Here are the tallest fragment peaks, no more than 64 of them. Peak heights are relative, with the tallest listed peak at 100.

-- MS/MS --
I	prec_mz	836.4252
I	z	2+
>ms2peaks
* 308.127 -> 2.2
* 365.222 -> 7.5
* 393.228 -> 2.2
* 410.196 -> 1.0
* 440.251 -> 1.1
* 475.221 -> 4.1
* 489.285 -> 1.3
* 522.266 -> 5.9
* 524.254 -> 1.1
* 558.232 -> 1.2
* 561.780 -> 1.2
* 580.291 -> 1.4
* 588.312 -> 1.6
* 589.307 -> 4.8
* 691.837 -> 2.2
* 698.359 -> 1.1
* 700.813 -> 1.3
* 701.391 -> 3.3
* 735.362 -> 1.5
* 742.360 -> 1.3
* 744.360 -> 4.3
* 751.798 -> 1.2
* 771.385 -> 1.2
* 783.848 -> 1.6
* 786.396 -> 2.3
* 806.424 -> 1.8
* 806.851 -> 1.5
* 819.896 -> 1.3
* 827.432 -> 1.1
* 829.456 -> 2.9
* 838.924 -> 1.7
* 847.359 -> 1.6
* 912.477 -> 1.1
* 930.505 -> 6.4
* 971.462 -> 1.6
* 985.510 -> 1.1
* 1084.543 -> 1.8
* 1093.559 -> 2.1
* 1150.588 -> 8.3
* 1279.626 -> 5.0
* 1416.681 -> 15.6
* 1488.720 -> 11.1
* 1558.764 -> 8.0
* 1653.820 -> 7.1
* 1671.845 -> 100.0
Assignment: IAAHEGYTQIIANDR
Posterior probability: 0.99
Modifications: none; Formula: C72H114N22O24; Monoisotopic mass: 1670.8376 Da; Precursor error: -1.1 ppm; Bonds covered: 11 of 14; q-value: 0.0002; Protein: Protein Flattop (Cfap126, Q6P8X9); Residues: 32-46; Protein's organism: Mus musculus
Fragment matches:
475.221: y4
588.312: y5
701.391: y6
829.456: y7
930.505: y8
1093.559: y9
1150.588: y10
1279.626: y11
1416.681: y12
744.360: y13 2+
1558.764: y14
393.228: b4
522.266: b5
742.360: b7
971.462: b9
1084.543: b10
912.477: y8-H2O
735.362: y13-H2O 2+
771.385: y14-NH3 2+
827.432: prec-H2O 2+
1671.845: prec

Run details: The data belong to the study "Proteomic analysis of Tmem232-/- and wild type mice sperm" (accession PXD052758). The sample analysed here came from Mus musculus. Recorded for this sample: material: sperm from caudal epididymis; time: 8 weeks old; multiplexed genotypes: Tmem232 knockout and wild type. The peptides come from proteins digested with trypsin. The mass spectrometer used for acquisition was timsTOF Pro. Note that fragments of known charge are reported as if singly charged.